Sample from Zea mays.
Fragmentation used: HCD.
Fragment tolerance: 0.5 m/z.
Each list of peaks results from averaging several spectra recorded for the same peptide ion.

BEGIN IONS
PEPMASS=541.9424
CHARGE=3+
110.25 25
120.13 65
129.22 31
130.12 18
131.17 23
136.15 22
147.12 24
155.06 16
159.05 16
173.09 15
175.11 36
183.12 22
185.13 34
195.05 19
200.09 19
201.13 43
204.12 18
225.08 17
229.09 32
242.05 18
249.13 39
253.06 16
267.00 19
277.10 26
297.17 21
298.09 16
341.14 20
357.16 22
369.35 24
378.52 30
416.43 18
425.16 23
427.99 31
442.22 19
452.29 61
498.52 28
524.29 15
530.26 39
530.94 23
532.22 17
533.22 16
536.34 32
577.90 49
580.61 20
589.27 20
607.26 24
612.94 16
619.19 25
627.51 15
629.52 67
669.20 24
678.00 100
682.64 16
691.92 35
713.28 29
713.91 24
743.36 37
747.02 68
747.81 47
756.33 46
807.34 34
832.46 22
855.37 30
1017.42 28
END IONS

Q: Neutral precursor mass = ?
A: 1622.805 Da; that is (m/z − 1.00728) times 3.

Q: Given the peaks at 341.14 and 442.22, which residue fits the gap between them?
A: The gap equals 101.08 and corresponds to threonine (T), which has a residue mass of 101.05.

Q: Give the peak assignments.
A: y1 +K at 147.12, y2 +G at 204.12, y3 +H at 341.14, y4 +T at 442.22, y5 +F at 589.27, y7^2 +EL at 416.43, y9 +GE at 1017.42, y10^2 +H at 577.90, y11^2 +V at 627.51, y12^2 +E at 691.92, y13^2 +Q at 756.33, b2 +IQ at 242.05, b5 +EVH at 607.26, y1-H2O at 129.22, y4-NH3 at 425.16, b2-NH3 at 225.08, b4-H2O at 452.29, parent-H2O^3 at 536.34, H immonium at 110.25, F immonium at 120.13

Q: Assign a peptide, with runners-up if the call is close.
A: IQEVHGEELFTHGK
Reliability: high, 99%

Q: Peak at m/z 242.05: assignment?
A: For m/z 242.05, the assignment is b2: the first 2 residues (IQ), charge 1+.